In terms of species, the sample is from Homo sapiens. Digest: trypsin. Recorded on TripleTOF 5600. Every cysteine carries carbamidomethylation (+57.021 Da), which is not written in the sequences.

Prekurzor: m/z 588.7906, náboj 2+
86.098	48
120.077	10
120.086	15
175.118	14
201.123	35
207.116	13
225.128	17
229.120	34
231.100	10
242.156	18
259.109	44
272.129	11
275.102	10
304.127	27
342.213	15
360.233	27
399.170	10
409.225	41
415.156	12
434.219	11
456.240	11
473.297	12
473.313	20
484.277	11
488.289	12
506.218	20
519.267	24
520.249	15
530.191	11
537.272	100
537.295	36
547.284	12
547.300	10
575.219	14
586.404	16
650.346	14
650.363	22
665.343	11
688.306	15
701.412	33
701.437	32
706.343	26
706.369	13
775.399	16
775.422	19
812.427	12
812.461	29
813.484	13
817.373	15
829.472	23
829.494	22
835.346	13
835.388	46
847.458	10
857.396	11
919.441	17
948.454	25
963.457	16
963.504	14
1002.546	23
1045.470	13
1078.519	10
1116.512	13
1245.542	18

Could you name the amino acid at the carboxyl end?
Arginine (R).

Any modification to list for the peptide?
The answer is no.

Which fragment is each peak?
{"y1": 175.118, "y4": 506.218, "y6": 706.343, "y7": 835.388, "y8": 948.454, "b2": 229.120, "y7-H2O": 817.373, "a2": 201.123, "imm. L/I": 86.098}

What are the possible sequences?
DLIESLSEDR, almost certain

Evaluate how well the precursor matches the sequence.
The calculated m/z is 588.7908, so the error is -0.3 ppm.

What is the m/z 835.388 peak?
Peak at m/z 835.388, assigned y7: the last 7 residues (ESLSEDR), charge 1+.

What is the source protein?
RB1-inducible coiled-coil protein 1 (RB1CC1, Q8TDY2), residues 1366 to 1375.